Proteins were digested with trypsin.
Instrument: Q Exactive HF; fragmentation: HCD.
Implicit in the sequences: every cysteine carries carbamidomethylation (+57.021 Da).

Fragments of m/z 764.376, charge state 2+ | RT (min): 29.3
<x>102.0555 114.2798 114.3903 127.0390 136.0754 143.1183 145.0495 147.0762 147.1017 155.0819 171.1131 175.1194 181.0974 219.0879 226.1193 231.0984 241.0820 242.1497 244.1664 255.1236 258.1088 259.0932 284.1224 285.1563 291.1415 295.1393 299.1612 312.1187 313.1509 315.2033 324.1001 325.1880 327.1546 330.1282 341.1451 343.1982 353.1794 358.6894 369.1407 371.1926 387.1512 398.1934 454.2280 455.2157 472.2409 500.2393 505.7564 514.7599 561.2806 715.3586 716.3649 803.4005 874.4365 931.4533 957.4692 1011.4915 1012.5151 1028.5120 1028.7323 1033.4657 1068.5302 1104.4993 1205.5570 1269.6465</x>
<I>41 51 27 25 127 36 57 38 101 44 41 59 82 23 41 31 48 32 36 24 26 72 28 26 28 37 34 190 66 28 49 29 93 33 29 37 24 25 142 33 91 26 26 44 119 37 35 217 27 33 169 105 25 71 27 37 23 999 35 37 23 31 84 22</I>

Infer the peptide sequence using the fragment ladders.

Neutral mass 1526.737 Da (precursor m/z 764.376, 2+).

y ladder, read from the C-terminal end, beginning with water plus a proton (19.018):
y1 175.1194: +156.1016 = R
y(n) 716.3649: +541.2455 = an unresolved gap
y(n) 803.4005: +87.0356 = S
y(n) 874.4365: +71.0360 = A
y(n) 931.4533: +57.0168 = G
y(n) 1028.5120: +97.0587 = P
y(n) 1269.6465: +241.1345 = possibly L/I + Q (order not shown)
Going from the last y ion to the whole peptide (MH+): 258.10 = perhaps E + E

The b ions, taken from the N-terminus, build up from a proton (1.007):
b2 259.0932: +258.0859 = perhaps E + E
b3 330.1282: +71.0350 = A
b4 387.1512: +57.0230 = G
b5 500.2393: +113.0881 = L/I

What the steps support is [gap 258.0859]AGLPGAS[gap 541.2455]R; they leave the rest open. L stands for leucine or isoleucine, which have the same mass.

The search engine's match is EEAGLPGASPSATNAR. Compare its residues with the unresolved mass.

- EE: calculated 258.085, observed 258.0859
- PSATNA: calculated 541.250, observed 541.2455
Total: 1526.732 Da calculated, 1526.737 Da from the precursor.

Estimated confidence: 99%
Fragment annotation: 175.1194: y1, 716.3649: y7, 803.4005: y8, 874.4365: y9, 931.4533: y10, 1028.5120: y11, 514.7599: y11^2, 1269.6465: y14, 259.0932: b2, 330.1282: b3, 387.1512: b4, 500.2393: b5, 1011.4915: y11-NH3, 505.7564: y11-H2O^2, 241.0820: b2-H2O, 312.1187: b3-H2O, 369.1407: b4-H2O, 102.0555: a1, 231.0984: a2, 472.2409: a5, 143.1183: int GL-CO, 155.0819: int PG, 171.1131: int GL, 226.1193: int PGA, 242.1497: int AGL, 258.1088: int EAG, 313.1509: int PGAS, 325.1880: int GLPG, 371.1926: int EAGL
Further peaks fit a co-eluting peptide: YCTASEQQAWER [z=2] - 324.1001: b2, 561.2806: y4, 1033.4657: y8, 1104.4993: y9, 1205.5570: y10